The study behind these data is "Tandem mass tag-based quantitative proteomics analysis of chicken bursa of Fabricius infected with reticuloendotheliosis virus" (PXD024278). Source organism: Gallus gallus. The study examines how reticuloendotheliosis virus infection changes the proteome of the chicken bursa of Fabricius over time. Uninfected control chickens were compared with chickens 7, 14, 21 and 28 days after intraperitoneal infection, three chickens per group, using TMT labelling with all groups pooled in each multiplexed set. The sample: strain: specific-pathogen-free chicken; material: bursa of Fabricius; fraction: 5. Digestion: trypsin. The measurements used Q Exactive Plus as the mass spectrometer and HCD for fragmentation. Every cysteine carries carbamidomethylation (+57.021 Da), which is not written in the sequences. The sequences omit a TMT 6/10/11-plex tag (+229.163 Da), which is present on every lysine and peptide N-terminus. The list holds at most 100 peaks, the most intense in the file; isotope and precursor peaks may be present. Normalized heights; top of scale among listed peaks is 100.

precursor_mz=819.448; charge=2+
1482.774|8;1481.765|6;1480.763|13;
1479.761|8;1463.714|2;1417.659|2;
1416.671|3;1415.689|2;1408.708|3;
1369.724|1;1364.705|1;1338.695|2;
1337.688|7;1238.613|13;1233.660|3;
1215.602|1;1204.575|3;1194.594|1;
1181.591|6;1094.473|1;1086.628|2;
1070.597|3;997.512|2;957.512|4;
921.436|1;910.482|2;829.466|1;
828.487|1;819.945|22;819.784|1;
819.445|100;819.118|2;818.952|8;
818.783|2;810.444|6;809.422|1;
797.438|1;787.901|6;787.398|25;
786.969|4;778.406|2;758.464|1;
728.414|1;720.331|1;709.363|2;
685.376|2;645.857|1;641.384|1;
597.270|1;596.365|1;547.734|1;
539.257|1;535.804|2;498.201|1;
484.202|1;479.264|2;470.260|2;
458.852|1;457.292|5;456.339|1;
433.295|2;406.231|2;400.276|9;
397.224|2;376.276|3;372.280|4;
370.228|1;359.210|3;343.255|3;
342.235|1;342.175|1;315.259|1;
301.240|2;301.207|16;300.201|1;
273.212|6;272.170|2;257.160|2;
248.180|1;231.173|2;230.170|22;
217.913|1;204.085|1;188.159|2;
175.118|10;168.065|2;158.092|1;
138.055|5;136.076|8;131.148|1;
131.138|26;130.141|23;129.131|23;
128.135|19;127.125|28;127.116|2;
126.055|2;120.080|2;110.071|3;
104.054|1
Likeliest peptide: AVGPSSTQLYMVR
Confidence: 0.99
Modified residues: only the fixed ones; Elemental formula: C69[13C]4H121N18[15N]O21S; Theoretical neutral mass: 1636.8810 Da; Matched intensity: 68%; Bond coverage: 11 of 12; Observed mass: 1636.881 Da
Explained peaks:
104.05,imm(M)
127.13,reporter ion
128.14,reporter ion
129.13,reporter ion
130.14,reporter ion
131.14,reporter ion
131.15,reporter ion
136.08,imm(Y)
158.09,y1-17
175.12,y1
230.17,cleaved tag
231.17,cleaved tag M+1
257.16,y2-17
273.21,a1
301.21,b1
372.28,a2
400.28,b2
457.29,b3
641.38,b5
728.41,b6
809.42,y6
810.44,precursor-18^2+
819.45,precursor^2+
819.95,precursor^2+ M+1
829.47,b7
910.48,y7
957.51,b8
997.51,y8
1070.60,b9
1181.59,y10
1233.66,b10
1238.61,y11
1337.69,y12
1338.70,y12 M+1
1364.71,b11